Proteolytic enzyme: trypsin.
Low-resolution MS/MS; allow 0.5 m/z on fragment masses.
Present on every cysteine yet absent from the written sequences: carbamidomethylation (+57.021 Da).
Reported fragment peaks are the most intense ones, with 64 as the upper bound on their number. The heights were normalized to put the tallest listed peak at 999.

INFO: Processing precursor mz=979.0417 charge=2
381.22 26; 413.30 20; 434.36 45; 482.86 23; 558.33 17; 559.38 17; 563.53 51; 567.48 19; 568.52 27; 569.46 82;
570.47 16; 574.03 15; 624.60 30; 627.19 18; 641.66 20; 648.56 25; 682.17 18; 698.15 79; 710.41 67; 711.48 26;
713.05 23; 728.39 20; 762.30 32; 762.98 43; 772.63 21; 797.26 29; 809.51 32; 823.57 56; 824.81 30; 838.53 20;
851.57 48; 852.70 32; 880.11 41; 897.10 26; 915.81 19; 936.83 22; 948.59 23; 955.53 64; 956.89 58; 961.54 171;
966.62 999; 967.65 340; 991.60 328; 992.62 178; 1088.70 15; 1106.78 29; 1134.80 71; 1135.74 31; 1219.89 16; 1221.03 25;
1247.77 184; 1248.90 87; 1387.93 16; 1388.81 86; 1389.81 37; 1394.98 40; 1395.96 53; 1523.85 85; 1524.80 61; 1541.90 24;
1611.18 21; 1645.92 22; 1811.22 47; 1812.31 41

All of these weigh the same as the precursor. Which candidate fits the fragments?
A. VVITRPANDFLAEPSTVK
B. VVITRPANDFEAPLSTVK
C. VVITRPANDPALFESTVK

Which one? C, VVITRPANDPALFESTVK. Counting the matched b and y ions gives 17 for A, 17 for B and 25 for C.

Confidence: high, 99%
Marked peaks: 413.30 is b4 | 434.36 is y4 | 563.53 is y5 | 569.46 is b5 | 570.47 is b5 isotope | 648.56 is b6-H2O | 710.41 is y6 | 711.48 is y6 isotope | 851.57 is b8 | 852.70 is b8 isotope | 880.11 is y16^2 | 948.59 is b9-H2O | 966.62 is b9 | 967.65 is b9 isotope | 991.60 is y9 | 992.62 is y9 isotope | 1088.70 is y10-H2O | 1134.80 is b11 | 1135.74 is b11 isotope | 1247.77 is b12 | 1248.90 is b12 isotope | 1388.81 is y13 | 1389.81 is y13 isotope | 1394.98 is b13 | 1523.85 is b14 | 1524.80 is b14 isotope | 1645.92 is y15